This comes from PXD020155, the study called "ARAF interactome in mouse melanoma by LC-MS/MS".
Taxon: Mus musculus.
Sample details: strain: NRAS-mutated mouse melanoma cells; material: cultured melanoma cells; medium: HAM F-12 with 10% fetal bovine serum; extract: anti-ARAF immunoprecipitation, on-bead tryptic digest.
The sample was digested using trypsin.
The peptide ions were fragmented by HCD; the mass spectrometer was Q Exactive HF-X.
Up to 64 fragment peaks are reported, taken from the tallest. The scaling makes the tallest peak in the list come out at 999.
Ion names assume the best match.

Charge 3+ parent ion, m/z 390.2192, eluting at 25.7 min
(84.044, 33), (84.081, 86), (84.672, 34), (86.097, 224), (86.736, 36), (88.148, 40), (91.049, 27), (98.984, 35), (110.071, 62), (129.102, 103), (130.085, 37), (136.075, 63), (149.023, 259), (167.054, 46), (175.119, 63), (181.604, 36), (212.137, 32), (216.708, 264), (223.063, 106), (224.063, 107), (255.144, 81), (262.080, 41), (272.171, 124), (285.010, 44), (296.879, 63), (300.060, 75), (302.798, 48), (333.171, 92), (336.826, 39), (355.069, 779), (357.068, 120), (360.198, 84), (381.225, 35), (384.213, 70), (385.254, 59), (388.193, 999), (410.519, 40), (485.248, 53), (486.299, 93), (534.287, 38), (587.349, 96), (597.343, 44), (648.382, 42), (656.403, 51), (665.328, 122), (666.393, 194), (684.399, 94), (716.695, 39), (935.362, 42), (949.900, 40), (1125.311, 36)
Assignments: y1 +R 175.119, y2 +P 272.171, y3 +I 385.254, y4 +T 486.299, y5 +T 587.349, y6 +P 684.399, b4 388.193, b5 +P 485.248, y2-NH3 255.144, y6-H2O 666.393, b7-H2O 665.328, b7-H2O^2+ 333.171, a4 360.198, precursor-H2O^3+ 384.213, imm. L/I 86.097
Putative IDs:
1. RSSGPPTTIPR | 99%
Formula: C49H85N17O16
Calculated mass: 1167.6360 Da
Precursor mass error: -0.2 ppm
Matched intensity: 45%
From protein: 2-oxoglutarate dehydrogenase-like, mitochondrial (Ogdhl, E9Q7L0)
Taxon: Mus musculus
Precursor neutral mass: 1167.636 Da
Residues the ladder does not order: R1-G4